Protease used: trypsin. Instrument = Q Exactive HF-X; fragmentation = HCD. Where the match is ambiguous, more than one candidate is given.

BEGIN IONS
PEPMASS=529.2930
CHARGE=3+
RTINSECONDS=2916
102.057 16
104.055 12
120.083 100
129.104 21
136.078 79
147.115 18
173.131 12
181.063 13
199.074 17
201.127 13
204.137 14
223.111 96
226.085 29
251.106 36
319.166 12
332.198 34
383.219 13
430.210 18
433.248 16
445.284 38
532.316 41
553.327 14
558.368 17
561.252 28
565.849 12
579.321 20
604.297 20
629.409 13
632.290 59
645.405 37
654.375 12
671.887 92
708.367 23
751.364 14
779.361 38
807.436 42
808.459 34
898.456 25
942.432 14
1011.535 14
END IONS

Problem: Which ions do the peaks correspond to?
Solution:
mz,ion
120.083,F immonium
671.887,y13 2+
445.284,y5
332.198,y4
226.085,b2-H2O
129.104,y1-H2O
147.115,y1
558.368,y6
433.248,internal-FTAI
102.057,a1
629.409,y7
201.127,y2-NH3
565.849,y11 2+

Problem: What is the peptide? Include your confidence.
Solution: ENPDRPFTAIIGGAK
Assignment confidence: 0.99

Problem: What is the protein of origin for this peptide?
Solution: Phosphoglycerate kinase (pgk, A0A1D2KJJ8, Brochothrix thermosphacta), residues 183 to 197.

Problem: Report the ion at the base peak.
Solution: m/z 120.083 is assigned as F immonium, that is, the immonium ion of phenylalanine.

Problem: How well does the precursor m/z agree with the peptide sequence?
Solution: The m/z calculates to 529.2826, so the error is +19.6 ppm.